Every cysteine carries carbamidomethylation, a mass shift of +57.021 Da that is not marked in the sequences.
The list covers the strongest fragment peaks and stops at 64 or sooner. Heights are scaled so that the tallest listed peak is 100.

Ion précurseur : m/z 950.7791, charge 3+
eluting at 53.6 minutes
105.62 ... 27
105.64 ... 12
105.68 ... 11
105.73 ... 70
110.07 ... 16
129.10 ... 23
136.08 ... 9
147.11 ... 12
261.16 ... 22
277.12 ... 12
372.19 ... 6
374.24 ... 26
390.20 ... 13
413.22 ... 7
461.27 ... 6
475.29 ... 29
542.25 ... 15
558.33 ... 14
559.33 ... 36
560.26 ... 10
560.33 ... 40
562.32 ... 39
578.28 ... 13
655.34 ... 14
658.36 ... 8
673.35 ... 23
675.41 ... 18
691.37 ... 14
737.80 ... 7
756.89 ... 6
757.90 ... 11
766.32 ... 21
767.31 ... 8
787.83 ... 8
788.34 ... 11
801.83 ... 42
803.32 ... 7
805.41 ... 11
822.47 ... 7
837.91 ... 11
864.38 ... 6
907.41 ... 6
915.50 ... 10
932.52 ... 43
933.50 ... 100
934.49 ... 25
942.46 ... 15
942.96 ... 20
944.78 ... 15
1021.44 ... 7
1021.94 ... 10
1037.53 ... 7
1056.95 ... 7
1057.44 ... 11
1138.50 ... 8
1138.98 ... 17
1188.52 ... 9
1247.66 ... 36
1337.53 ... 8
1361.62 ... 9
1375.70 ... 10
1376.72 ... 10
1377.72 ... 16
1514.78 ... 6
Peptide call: KADGSSYEAN[Ammonia-loss]CATHGAPLGGDAYVNTIK
Estimated confidence: very weak
Measured neutral mass: 2849.315 Da
Labelled peaks: 110.07 is immonium H | 129.10 is y1-H2O | 136.08 is immonium Y | 147.11 is y1 | 372.19 is b4 | 475.29 is y4 | 756.89 is y15(2+) | 907.41 is b18(2+) | 944.78 is precursor-H2O(3+) | 1021.94 is b21(2+) | 1037.53 is y10 | 1057.44 is b22(2+) | 1138.98 is b23(2+) | 1188.52 is b24(2+) | 1247.66 is y12 | 1361.62 is y27(2+) | 1375.70 is y14

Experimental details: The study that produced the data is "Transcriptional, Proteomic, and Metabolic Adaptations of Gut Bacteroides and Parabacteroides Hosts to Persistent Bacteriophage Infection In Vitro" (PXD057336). Proteins were subjected to digestion with trypsin. Spectra were acquired by HCD fragmentation; the instrument was Orbitrap Exploris 480.